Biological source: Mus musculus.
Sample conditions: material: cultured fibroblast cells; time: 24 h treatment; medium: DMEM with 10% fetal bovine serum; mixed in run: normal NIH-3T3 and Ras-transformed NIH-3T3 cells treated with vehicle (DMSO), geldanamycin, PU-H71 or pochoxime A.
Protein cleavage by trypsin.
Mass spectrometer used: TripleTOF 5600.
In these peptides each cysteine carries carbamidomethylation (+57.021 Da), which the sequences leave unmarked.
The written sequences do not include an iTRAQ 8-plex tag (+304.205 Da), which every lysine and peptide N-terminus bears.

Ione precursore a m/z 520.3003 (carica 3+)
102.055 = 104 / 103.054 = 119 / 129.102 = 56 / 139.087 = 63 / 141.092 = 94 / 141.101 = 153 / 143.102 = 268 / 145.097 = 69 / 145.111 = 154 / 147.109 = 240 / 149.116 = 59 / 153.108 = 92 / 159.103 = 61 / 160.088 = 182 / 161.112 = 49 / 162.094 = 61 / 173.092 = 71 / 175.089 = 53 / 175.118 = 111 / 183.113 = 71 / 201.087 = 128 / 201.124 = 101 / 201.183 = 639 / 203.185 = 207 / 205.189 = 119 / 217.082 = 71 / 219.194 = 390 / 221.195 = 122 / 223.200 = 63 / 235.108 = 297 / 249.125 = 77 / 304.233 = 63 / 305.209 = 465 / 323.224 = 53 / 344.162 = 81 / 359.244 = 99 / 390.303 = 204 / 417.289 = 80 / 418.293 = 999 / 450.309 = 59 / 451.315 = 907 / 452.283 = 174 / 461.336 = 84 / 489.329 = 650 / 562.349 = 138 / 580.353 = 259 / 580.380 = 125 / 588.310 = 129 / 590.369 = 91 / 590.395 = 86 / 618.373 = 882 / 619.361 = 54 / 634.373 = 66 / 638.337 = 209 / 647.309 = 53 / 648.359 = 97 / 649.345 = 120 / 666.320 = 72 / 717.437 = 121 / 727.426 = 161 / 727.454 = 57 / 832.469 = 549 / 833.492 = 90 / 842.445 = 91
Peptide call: IAEVDFEK (prob. 0.99)
PTMs: only the fixed ones
Elemental formula: C57[13C]14H115N15[15N]2O21
Calculated mass: 1557.8864 Da
Intensity explained: 50%
Cleavages seen: 7 of 7
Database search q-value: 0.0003
Protein: DnaJ homolog subfamily C member 7 (Dnajc7, Q9QYI3)
Position in protein: 148-155
Protein's organism: Mus musculus
Neutral mass: 1557.879 Da
Marked peaks:
| m/z | ion |
|---|---|
| 102.055 | imm E |
| 173.092 | internal AE-CO |
| 201.087 | internal AE |
| 305.209 | intact tag |
| 390.303 | a1 |
| 418.293 | b1 |
| 451.315 | y1 |
| 461.336 | a2 |
| 489.329 | b2 |
| 562.349 | y2-H2O |
| 580.353 | y2 |
| 590.369 | a3 |
| 618.373 | b3 |
| 717.437 | b4 |
| 727.426 | y3 |
| 832.469 | b5 |
| 842.445 | y4 |